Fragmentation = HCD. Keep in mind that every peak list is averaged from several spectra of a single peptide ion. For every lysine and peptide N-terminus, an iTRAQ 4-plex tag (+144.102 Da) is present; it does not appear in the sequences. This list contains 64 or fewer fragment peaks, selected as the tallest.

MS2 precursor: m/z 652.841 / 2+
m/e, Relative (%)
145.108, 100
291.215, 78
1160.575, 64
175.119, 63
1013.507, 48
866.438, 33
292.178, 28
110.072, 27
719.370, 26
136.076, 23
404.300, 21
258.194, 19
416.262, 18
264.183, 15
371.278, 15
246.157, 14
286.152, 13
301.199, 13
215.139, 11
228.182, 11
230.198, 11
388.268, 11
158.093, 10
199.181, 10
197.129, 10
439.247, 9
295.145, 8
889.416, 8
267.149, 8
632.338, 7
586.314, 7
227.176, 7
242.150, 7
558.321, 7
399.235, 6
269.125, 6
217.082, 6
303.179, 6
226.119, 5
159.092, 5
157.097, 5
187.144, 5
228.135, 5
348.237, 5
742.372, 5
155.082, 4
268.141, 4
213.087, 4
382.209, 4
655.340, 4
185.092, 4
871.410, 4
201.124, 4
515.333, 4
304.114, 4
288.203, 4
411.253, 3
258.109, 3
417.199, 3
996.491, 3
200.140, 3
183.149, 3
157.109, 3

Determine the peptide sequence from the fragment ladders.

Given a precursor m/z of 652.841 and a charge of 2+, the neutral mass equals 1303.667 Da.

From the C-terminus, the y series, with water plus one proton (19.018) as its origin:
y1 175.119: +156.101 = R
y2 303.179: +128.060 = Q
y3 416.262: +113.083 = L/I
y5 632.338: +216.076 = a gap, perhaps C + L/I, or D + T, or E + S
y6 719.370: +87.032 = S
y7 866.438: +147.068 = F
y8 1013.507: +147.069 = F
How far from the last y ion to MH+? 291.17 = F with the terminal +144.10

Beginning at a proton (1.007), read the b ions from the N-terminus:
b1 292.178: +291.171 = F with the terminal +144.10
b2 439.247: +147.069 = F
b3 586.314: +147.067 = F
b ion 889.416: +303.102 = an open gap
Whole peptide (MH+, less water) minus the last b ion: 397.25 = an open gap

These steps get as far as FFFS<gap 216.076>LQR, leaving the gaps open. L = Leu or Ile.

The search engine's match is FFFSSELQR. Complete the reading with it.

216.076: SE, 216.075 by calculation
Calculated mass 1303.668 Da; observed 1303.667 Da.

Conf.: 99%
What each peak is:
m/z 145.11: whole tag
m/z 157.11: y(1)-H2O+
m/z 158.09: y(1)-NH3+
m/z 175.12: y(1)+
m/z 264.18: a(1)+
m/z 286.15: y(2)-NH3+
m/z 292.18: b(1)+
m/z 303.18: y(2)+
m/z 304.11: internal SSE
m/z 399.24: y(3)-NH3+
m/z 411.25: a(2)+
m/z 416.26: y(3)+
m/z 417.20: internal SSEL
m/z 439.25: b(2)+
m/z 558.32: a(3)+
m/z 586.31: b(3)+
m/z 632.34: y(5)+
m/z 655.34: b(4)-H2O+
m/z 719.37: y(6)+
m/z 742.37: b(5)-H2O+
m/z 866.44: y(7)+
m/z 871.41: b(6)-H2O+
m/z 889.42: b(6)+
m/z 1013.51: y(8)+